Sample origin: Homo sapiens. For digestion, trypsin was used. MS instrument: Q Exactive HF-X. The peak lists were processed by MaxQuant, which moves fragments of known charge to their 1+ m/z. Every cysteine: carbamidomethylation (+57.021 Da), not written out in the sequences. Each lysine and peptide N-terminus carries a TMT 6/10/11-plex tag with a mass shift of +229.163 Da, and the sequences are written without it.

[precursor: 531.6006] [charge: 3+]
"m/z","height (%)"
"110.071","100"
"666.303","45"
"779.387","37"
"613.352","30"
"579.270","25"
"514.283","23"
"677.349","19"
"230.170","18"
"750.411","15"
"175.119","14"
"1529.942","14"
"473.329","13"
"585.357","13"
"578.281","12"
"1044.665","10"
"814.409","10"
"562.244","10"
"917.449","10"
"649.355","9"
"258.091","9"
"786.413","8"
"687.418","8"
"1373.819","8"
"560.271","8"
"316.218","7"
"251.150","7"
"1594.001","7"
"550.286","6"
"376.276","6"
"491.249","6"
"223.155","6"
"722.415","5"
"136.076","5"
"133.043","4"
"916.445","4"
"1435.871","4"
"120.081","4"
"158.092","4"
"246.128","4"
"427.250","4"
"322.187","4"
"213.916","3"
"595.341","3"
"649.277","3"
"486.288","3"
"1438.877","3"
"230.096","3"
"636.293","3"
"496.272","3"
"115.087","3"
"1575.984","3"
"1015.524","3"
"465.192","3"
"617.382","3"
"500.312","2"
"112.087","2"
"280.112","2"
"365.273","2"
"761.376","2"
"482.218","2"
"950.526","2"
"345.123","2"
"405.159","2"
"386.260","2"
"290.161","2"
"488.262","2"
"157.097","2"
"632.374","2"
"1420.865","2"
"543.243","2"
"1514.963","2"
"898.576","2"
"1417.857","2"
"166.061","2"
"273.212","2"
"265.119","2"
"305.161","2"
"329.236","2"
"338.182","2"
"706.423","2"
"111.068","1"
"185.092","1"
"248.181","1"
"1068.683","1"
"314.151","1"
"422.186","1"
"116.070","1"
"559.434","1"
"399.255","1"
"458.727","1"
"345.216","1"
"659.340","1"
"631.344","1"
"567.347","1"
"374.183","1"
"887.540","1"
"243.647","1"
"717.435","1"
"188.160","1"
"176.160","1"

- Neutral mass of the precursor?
  Taking the proton mass 1.00728 off the m/z and then multiplying by 3 gives 1591.780 Da.

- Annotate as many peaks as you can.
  {"175.119": "y1", "322.187": "y2", "482.218": "y3", "579.270": "y4", "666.303": "y5", "779.387": "y6", "916.445": "y7", "458.727": "y7²⁺", "1015.524": "y8", "491.249": "b2", "578.281": "b3", "677.349": "b4", "814.409": "b5", "158.092": "y1-NH3", "305.161": "y2-NH3", "465.192": "y3-NH3", "562.244": "y4-NH3", "649.277": "y5-NH3", "761.376": "y6-H2O", "427.250": "b2-CH4SO", "514.283": "b3-CH4SO", "560.271": "b3-H2O", "613.352": "b4-CH4SO", "659.340": "b4-H2O", "750.411": "b5-CH4SO", "950.526": "b7-CH4SO", "316.218": "a1", "550.286": "a3", "649.355": "a4", "786.413": "a5", "157.097": "SP-CO internal", "185.092": "SP internal", "223.155": "HL-CO internal", "230.096": "PC-CO internal", "251.150": "HL internal", "258.091": "PC internal", "338.182": "HLS internal", "345.123": "SPC internal", "405.159": "PCF internal", "110.071": "immonium H", "112.087": "immonium R-NH3", "120.081": "immonium F", "133.043": "immonium C(cam)", "230.170": "intact tag"}

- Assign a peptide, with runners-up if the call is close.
  NM[+15.9949]SVHLSPCFR (99%)

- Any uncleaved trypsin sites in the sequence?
  Zero missed sites.

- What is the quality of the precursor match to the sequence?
  With a calculated m/z of 531.6007, the error comes to -0.1 ppm.